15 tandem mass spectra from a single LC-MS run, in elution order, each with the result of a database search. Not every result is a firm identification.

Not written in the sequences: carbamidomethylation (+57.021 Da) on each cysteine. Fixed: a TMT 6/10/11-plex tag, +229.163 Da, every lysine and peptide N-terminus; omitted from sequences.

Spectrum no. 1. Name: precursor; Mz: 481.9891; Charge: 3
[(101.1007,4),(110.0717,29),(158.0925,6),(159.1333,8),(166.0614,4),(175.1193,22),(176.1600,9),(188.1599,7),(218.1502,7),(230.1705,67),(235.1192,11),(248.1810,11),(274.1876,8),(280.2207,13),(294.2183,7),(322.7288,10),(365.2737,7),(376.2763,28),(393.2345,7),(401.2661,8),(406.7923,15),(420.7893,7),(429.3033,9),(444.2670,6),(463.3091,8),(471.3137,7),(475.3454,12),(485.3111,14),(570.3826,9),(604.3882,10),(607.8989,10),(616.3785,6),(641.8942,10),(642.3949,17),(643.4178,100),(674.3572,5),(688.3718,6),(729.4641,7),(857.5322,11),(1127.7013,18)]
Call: KGPVEVK (0.99)
Bonds covered: 5 of 6
Species: Oreochromis niloticus
Precursor neutral mass: 1442.945 Da
Fragment ions: intact tag at 230.1705, b(1) 2+ at 294.2183, b(2) 2+ at 322.7288, y(1) at 376.2763, b(4) 2+ at 420.7893, y(2) at 475.3454, b(5) 2+ at 485.3111, y(3) at 604.3882, y(6) at 857.5322

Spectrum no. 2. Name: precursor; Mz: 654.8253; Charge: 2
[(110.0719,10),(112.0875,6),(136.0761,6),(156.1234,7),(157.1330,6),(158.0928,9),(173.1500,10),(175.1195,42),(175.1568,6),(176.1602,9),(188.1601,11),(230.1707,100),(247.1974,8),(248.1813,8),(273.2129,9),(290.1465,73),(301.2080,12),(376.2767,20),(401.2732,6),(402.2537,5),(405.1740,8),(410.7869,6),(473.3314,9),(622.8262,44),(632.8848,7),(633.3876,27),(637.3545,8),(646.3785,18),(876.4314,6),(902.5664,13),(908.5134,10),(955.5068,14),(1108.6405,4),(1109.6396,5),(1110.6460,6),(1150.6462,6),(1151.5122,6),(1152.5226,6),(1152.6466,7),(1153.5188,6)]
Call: GESMLENSGR (0.60); or ATM(ox)QDLNDR (0.10); or another sequence or form (0.30)
Precursor neutral mass: 1307.636 Da
Fragment ions under the best match: imm. R-NH3 at 112.0875, y(1)-NH3 at 158.0928, y(1) at 175.1195, intact tag at 230.1707, b(6) at 876.4314

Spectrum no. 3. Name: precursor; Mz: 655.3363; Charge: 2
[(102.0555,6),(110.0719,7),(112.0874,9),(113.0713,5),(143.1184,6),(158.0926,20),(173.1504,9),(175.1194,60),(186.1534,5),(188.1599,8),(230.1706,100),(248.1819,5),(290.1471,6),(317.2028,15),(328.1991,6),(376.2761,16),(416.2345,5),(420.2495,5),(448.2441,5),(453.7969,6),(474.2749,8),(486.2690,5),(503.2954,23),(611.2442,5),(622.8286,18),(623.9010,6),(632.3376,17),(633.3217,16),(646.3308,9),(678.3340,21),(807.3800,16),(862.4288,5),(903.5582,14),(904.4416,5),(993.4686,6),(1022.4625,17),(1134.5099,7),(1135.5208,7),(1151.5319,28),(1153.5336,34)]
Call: SMTEEGTGLR (0.99)
Bonds covered: 6 of 9
Species: Oreochromis niloticus
Precursor neutral mass: 1308.658 Da
Fragment ions: imm. E at 102.0555, imm. R-NH3 at 112.0874, y(1)-NH3 at 158.0926, y(1) at 175.1194, intact tag at 230.1706, b(1) at 317.2028, y(3)-NH3 at 328.1991, a(2) at 420.2495, b(2) at 448.2441, y(5)-NH3 at 486.2690, y(5) at 503.2954, y(6) at 632.3376, precursor-H2O 2+ at 646.3308, b(4) at 678.3340, b(5) at 807.3800, y(8) at 862.4288, y(9) at 993.4686, b(8) at 1022.4625

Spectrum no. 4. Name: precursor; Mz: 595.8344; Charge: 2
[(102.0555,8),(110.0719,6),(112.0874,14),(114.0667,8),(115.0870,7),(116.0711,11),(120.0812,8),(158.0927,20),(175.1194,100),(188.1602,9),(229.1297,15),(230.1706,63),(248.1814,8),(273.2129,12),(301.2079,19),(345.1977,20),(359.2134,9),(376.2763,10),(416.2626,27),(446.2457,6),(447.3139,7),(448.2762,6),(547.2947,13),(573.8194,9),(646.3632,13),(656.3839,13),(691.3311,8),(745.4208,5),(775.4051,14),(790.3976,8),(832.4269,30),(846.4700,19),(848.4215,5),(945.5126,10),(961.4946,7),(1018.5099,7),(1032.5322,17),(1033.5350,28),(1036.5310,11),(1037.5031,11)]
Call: DTTVEGLAR (0.99)
Bonds covered: 8 of 8
Species: Oreochromis niloticus
Precursor neutral mass: 1189.654 Da
Fragment ions: imm. E at 102.0555, imm. R-NH3 at 112.0874, y(1)-NH3 at 158.0927, y(1) at 175.1194, y(2)-NH3 at 229.1297, intact tag at 230.1706, b(1) at 345.1977, y(4) at 416.2626, b(2) at 446.2457, b(3) at 547.2947, b(4) at 646.3632, y(7) at 745.4208, b(5) at 775.4051, b(6) at 832.4269, y(8) at 846.4700, b(7) at 945.5126

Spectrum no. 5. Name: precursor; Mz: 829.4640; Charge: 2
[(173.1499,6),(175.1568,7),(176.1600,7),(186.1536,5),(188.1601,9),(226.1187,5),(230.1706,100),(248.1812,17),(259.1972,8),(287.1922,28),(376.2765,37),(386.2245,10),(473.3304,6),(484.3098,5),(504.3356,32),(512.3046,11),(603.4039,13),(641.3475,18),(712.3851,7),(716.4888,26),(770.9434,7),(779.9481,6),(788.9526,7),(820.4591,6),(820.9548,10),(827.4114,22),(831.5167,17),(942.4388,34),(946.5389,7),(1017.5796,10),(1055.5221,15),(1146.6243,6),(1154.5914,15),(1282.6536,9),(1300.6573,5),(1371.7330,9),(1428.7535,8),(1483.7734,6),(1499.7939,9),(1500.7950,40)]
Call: GPQEADDLVQK (0.99)
Bonds covered: 9 of 10
Species: Oreochromis niloticus
Precursor neutral mass: 1656.913 Da
Fragment ions: int PQ at 226.1187, intact tag at 230.1706, a(1) at 259.1972, b(1) at 287.1922, y(1) at 376.2765, a(3) at 484.3098, y(2) at 504.3356, b(3) at 512.3046, y(3) at 603.4039, b(4) at 641.3475, b(5) at 712.3851, y(4) at 716.4888, precursor-H2O 2+ at 820.4591, precursor-NH3 2+ at 820.9548, b(6) at 827.4114, y(5) at 831.5167, b(7) at 942.4388, y(6) at 946.5389, y(7) at 1017.5796, b(8) at 1055.5221, y(8) at 1146.6243, b(9) at 1154.5914, b(10) at 1282.6536, y(10) at 1371.7330

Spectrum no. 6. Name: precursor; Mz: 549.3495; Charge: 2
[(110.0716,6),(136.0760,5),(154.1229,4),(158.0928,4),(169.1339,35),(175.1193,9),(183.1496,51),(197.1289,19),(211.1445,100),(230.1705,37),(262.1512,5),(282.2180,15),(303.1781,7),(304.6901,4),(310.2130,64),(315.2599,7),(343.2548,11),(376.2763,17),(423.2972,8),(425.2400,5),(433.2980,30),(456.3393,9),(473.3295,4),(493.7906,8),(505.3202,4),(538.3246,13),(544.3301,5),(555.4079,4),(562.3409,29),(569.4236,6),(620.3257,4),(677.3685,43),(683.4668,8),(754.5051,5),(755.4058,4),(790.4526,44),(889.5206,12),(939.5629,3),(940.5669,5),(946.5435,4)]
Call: IILPEGAR (0.90)
Bonds covered: 5 of 7
Species: Oreochromis niloticus
Precursor neutral mass: 1096.684 Da
Fragment ions: y(1)-NH3 at 158.0928, y(1) at 175.1193, intact tag at 230.1705, y(3) at 303.1781, a(1) at 315.2599, b(1) at 343.2548, b(2) at 456.3393, b(3) at 569.4236

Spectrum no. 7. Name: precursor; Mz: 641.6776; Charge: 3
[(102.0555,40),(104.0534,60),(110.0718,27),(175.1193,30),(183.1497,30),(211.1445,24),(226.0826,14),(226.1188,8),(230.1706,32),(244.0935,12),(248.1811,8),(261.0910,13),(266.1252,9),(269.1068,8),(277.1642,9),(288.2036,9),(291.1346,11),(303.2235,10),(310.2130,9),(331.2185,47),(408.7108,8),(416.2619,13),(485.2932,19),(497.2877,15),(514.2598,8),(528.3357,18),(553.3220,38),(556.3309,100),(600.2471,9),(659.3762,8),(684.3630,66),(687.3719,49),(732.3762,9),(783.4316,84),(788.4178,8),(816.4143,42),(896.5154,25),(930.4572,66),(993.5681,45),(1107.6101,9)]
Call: TPGAMENPLVMHQLR (0.99)
Bonds covered: 13 of 14
Precursor neutral mass: 1922.011 Da
Fragment ions: imm. E at 102.0555, imm. M at 104.0534, imm. H at 110.0718, y(1) at 175.1193, int PL-CO at 183.1497, int PL at 211.1445, int EN-H2O at 226.0826, int PGA at 226.1188, intact tag at 230.1706, int EN at 244.0935, int ME at 261.0910, int HQ at 266.1252, int MH at 269.1068, y(4) 2+ at 277.1642, y(2) at 288.2036, a(1) at 303.2235, int PLV at 310.2130, b(1) at 331.2185, y(3) at 416.2619, b(3) at 485.2932, y(8) 2+ at 497.2877, a(4) at 528.3357, y(4) at 553.3220, b(4) at 556.3309, int PGAMEN at 600.2471, a(5) at 659.3762, y(5) at 684.3630, b(5) at 687.3719, y(6) at 783.4316, a(6) at 788.4178, b(6) at 816.4143, y(7) at 896.5154, b(7) at 930.4572, y(8) at 993.5681, y(9) at 1107.6101

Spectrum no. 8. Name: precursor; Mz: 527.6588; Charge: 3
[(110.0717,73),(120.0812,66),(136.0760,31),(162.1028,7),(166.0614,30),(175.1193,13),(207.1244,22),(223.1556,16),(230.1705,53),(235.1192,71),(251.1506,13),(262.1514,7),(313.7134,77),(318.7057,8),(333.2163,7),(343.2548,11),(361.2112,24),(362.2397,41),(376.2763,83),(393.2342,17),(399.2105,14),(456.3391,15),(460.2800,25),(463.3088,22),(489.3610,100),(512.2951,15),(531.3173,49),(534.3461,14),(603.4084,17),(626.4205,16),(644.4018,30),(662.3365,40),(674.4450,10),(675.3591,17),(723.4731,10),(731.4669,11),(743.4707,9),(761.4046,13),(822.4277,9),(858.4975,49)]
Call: MVAIVDPHIK (0.99)
Bonds covered: 9 of 9
Species: Oreochromis niloticus
Precursor neutral mass: 1579.955 Da
Fragment ions: imm. H at 110.0717, int PH-CO at 207.1244, int HI-CO at 223.1556, intact tag at 230.1705, int PH at 235.1192, int HI at 251.1506, y(3) 2+ at 313.7134, a(1) at 333.2163, b(1) at 361.2112, y(4) 2+ at 362.2397, y(1) at 376.2763, b(2) at 460.2800, y(2) at 489.3610, b(3) at 531.3173, y(3) at 626.4205, b(4) at 644.4018, y(4) at 723.4731, b(5) at 743.4707, b(6) at 858.4975

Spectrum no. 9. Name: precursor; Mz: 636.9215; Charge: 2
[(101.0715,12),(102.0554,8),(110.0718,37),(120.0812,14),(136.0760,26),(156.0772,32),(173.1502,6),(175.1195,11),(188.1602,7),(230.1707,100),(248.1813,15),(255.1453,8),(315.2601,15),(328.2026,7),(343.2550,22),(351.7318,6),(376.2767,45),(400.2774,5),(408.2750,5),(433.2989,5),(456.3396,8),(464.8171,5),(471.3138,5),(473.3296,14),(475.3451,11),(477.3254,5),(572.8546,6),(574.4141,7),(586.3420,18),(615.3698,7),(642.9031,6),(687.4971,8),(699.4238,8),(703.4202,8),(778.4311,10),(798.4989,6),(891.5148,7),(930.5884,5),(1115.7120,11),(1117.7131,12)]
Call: LQDIVVK (0.85); or LQDLVVK (0.15)
Bonds covered: 6 of 6
Precursor neutral mass: 1271.828 Da
Fragment ions under the best match: imm. Q at 101.0715, intact tag at 230.1707, a(1) at 315.2601, b(1) at 343.2550, y(1) at 376.2767, b(2) at 471.3138, y(2) at 475.3451, y(3) at 574.4141, b(3) at 586.3420, y(4) at 687.4971, b(4) at 699.4238, b(5) at 798.4989, y(6) at 930.5884

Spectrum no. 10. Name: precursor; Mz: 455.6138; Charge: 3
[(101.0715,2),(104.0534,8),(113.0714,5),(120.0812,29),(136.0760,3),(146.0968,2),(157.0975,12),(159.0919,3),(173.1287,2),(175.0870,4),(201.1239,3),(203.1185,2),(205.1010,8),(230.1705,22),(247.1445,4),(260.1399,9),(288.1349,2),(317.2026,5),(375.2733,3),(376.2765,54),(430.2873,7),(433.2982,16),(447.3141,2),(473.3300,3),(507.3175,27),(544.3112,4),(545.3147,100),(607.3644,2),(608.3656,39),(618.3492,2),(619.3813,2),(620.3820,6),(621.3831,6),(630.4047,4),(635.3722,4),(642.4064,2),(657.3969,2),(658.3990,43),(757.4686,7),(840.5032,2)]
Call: SLDLVTMK (0.99)
Bonds covered: 7 of 7
Precursor neutral mass: 1363.820 Da
Fragment ions: imm. M at 104.0534, int VT-CO at 173.1287, int VT at 201.1239, intact tag at 230.1705, b(1) at 317.2026, y(1) at 376.2765, b(2) at 430.2873, y(2) at 507.3175, b(3) at 545.3147, y(3) at 608.3656, a(4) at 630.4047, b(4) at 658.3990, b(5) at 757.4686, b(6)-H2O at 840.5032

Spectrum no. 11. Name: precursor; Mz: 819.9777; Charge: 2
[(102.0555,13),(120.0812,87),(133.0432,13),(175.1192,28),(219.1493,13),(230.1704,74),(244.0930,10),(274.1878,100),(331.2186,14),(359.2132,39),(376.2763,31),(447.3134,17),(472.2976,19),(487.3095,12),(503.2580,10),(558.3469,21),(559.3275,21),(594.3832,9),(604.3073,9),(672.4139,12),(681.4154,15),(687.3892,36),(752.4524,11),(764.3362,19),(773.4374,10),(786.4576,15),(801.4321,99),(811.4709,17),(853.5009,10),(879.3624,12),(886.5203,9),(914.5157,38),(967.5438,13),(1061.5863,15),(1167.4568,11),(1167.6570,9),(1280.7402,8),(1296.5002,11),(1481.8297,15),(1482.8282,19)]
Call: ELSLNTASFAK (0.99)
Bonds covered: 10 of 10
Species: Oreochromis niloticus
Precursor neutral mass: 1637.941 Da
Fragment ions: imm. E at 102.0555, imm. F at 120.0812, intact tag at 230.1704, a(1) at 331.2186, b(1) at 359.2132, y(1) at 376.2763, y(2) at 447.3134, b(2) at 472.2976, b(3) at 559.3275, y(3) at 594.3832, b(4) at 672.4139, y(4) at 681.4154, y(5) at 752.4524, b(5) at 786.4576, precursor-NH3 2+ at 811.4709, y(6) at 853.5009, y(7) at 967.5438, y(9) at 1167.6570, y(10) at 1280.7402
Another precursor seems to contribute: VGTAENIFVECQDCTGGDVR (3+), giving y(1) at 175.1192, y(2) at 274.1878, b(3) at 487.3095, y(5) at 503.2580, b(4) at 558.3469, y(6) at 604.3073, b(5) at 687.3892, y(7) at 764.3362, b(6) at 801.4321, y(8) at 879.3624, b(7) at 914.5157, b(8) at 1061.5863, y(10) at 1167.4568, y(11) at 1296.5002

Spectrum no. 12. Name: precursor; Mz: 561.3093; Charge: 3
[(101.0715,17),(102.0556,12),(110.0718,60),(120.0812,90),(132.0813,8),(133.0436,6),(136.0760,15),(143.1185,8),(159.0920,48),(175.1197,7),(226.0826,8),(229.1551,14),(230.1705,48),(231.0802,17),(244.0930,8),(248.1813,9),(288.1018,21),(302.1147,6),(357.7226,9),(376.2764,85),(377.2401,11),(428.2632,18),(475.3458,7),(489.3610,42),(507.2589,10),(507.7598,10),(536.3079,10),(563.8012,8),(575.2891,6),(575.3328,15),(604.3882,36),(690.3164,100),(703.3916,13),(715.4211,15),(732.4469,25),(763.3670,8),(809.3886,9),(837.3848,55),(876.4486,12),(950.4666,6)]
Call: SEEDFIQDLK (0.99)
Bonds covered: 7 of 9
Species: Oreochromis niloticus
Precursor neutral mass: 1680.906 Da
Fragment ions: imm. Q at 101.0715, imm. E at 102.0556, imm. F at 120.0812, intact tag at 230.1705, int QD at 244.0930, y(4)-H2O 2+ at 357.7226, y(1) at 376.2764, y(2) at 489.3610, b(3) at 575.2891, y(3) at 604.3882, b(4) at 690.3164, y(4)-NH3 at 715.4211, y(4) at 732.4469, a(5) at 809.3886, b(5) at 837.3848, b(6) at 950.4666

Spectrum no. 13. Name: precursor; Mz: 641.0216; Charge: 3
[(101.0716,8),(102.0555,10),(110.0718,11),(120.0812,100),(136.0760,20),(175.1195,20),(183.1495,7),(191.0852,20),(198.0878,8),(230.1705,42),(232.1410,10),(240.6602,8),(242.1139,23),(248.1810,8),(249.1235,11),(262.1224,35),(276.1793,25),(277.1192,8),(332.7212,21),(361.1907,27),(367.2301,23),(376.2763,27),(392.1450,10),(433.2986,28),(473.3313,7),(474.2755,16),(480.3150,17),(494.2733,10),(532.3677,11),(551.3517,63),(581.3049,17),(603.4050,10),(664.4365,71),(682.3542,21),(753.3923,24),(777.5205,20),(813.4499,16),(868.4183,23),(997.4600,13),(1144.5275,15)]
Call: HLALIFEDATSYVGR (0.99)
Bonds covered: 13 of 14
Species: Oreochromis niloticus
Precursor neutral mass: 1920.043 Da
Fragment ions: imm. E at 102.0555, imm. H at 110.0718, imm. F at 120.0812, imm. Y at 136.0760, y(1) at 175.1195, intact tag at 230.1705, y(2) at 232.1410, b(2) 2+ at 240.6602, int FE-CO at 249.1235, b(3) 2+ at 276.1793, int FE at 277.1192, b(4) 2+ at 332.7212, b(1) at 367.2301, int FED at 392.1450, b(2) at 480.3150, y(4) at 494.2733, b(3) at 551.3517, y(5) at 581.3049, b(4) at 664.4365, y(6) at 682.3542, y(7) at 753.3923, b(5) at 777.5205, y(8) at 868.4183, y(9) at 997.4600, y(10) at 1144.5275

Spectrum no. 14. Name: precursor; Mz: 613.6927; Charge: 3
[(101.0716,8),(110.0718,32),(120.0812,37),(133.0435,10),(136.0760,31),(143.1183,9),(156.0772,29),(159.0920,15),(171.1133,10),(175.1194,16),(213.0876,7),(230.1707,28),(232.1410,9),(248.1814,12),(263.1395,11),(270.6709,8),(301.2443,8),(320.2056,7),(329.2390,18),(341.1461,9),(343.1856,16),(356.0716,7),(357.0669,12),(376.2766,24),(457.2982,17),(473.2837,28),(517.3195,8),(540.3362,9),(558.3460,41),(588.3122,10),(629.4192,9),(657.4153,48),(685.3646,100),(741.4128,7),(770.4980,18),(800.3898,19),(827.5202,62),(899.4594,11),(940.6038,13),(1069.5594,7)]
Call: VQTVLGLVDPDQLGR (0.99)
Bonds covered: 13 of 14
Species: Oreochromis niloticus
Precursor neutral mass: 1838.056 Da
Fragment ions: imm. Q at 101.0716, int LG-CO at 143.1183, int LG at 171.1133, y(1) at 175.1194, int DP at 213.0876, intact tag at 230.1707, y(2) at 232.1410, a(1) at 301.2443, b(1) at 329.2390, int PDQ at 341.1461, y(6) 2+ at 343.1856, b(2) at 457.2982, y(4) at 473.2837, b(3)-H2O at 540.3362, b(3) at 558.3460, y(5) at 588.3122, a(4) at 629.4192, b(4) at 657.4153, y(6) at 685.3646, b(5) at 770.4980, y(7) at 800.3898, b(6) at 827.5202, y(8) at 899.4594, b(7) at 940.6038, y(10) at 1069.5594

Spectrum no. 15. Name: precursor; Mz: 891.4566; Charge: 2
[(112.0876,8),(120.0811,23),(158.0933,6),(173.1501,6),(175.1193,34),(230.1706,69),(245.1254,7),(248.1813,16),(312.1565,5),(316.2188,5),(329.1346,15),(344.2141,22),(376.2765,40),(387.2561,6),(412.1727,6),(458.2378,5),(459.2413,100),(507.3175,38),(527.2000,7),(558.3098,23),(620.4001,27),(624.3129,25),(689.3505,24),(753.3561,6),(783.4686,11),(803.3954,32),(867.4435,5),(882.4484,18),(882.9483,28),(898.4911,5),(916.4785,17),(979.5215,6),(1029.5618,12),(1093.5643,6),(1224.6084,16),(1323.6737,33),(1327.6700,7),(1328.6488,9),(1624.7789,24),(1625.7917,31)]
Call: NDVMNLLESAGFSR (0.99)
Bonds covered: 9 of 13
Species: Oreochromis niloticus
Precursor neutral mass: 1780.899 Da
Fragment ions: imm. R-NH3 at 112.0876, imm. F at 120.0811, y(1)-NH3 at 158.0933, y(1) at 175.1193, intact tag at 230.1706, y(2)-NH3 at 245.1254, a(1) at 316.2188, b(1) at 344.2141, b(2) at 459.2413, b(3) at 558.3098, y(6) at 624.3129, b(4) at 689.3505, y(7) at 753.3561, b(5) at 803.3954, precursor-H2O 2+ at 882.4484, precursor-NH3 2+ at 882.9483, b(6) at 916.4785, y(9) at 979.5215, b(7) at 1029.5618, y(10) at 1093.5643, y(11) at 1224.6084, y(12) at 1323.6737

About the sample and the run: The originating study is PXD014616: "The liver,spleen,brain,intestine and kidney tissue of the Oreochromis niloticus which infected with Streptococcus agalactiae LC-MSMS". Biological source: Oreochromis niloticus niloticus. Sample conditions: fraction: 5. Digested with trypsin. MS instrument: Q Exactive | fragmentation: HCD.